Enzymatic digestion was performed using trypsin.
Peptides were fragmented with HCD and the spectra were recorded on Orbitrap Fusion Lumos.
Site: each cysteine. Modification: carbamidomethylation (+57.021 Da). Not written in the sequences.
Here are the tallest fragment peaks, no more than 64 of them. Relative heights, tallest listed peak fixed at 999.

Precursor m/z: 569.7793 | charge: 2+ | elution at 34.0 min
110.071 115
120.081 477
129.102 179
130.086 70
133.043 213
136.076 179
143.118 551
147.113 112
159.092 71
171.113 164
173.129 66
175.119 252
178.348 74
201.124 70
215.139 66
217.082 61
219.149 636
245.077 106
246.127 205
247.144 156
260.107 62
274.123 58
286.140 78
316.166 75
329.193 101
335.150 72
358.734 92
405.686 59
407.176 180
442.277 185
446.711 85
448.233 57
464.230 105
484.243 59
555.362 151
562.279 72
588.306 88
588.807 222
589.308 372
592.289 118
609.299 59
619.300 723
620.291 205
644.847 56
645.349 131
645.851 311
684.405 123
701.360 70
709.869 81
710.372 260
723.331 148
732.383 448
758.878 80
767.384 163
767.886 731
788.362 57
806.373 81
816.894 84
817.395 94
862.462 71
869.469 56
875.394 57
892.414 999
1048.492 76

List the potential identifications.
FVCLGNICR [99%]

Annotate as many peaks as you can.
* 120.081 = Imm-F
* 133.043 = Imm-C(cam)
* 175.119 = y1
* 219.149 = a2
* 247.144 = b2
* 335.150 = y2
* 407.176 = b3
* 446.711 = y7²⁺
* 448.233 = y3
* 562.279 = y4
* 619.300 = y5
* 732.383 = y6
* 875.394 = y7-NH3
* 892.414 = y7

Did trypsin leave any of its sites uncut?
Missed cleavages: none.

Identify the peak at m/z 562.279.
m/z: 562.279 | Ion: y4 | Description: the last 4 residues (NICR), charge 1+

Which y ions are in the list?
y1, y2, y3, y4, y5, y6 and y7.